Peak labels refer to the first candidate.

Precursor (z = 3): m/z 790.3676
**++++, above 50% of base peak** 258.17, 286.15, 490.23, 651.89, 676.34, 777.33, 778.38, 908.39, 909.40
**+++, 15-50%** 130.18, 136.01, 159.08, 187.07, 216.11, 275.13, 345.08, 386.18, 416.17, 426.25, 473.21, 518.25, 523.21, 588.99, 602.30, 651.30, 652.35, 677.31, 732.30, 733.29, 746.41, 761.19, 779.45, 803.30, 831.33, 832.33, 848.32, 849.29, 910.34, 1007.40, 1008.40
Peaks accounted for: 275.13 is y_2 +QK, 490.23 is y_4 +SQ, 676.34 is y_5 +W, 777.33 is y_6 +T, 908.39 is y_7 +M, 1007.40 is y_8 +V, 761.19 is y_14++, 286.15 is b_2 +VW, 848.32 is b_7, 386.18 is y_3-NH3, 473.21 is y_4-NH3, 831.33 is b_7-NH3, 258.17 is a_2, 159.08 is immonium W, 677.31 is y_5 isotope, 778.38 is y_6 isotope, 909.40 is y_7 isotope, 1008.40 is y_8 isotope
Top candidate: VWNGEDFVATGGEVMTWSQQK
Reliability: strong, 90%
Modified residues: none
Chemical formula: C105H153N27O34S
Intensity explained: 60%
Cleavages seen: 8 of 20
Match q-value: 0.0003
From protein: Hemolysin-type calcium-binding region (Tery_0419, Q119E3)
Organism: Trichodesmium erythraeum
Neutral mass: 2368.081 Da
Stretches of unproven order: V1-W2, N3-F7, V8-E13, S18-Q19, Q20-K21

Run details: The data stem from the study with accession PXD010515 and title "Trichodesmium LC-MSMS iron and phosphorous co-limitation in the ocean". The material is from Trichodesmium erythraeum IMS101. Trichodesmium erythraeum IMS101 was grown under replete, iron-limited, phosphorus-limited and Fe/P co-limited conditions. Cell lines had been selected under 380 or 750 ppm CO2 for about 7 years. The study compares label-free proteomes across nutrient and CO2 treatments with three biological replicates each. The sample: strain: IMS101. Proteins were cut into peptides with trypsin. Measured on Orbitrap Fusion. Low-resolution MS/MS; allow 0.5 m/z on fragment masses.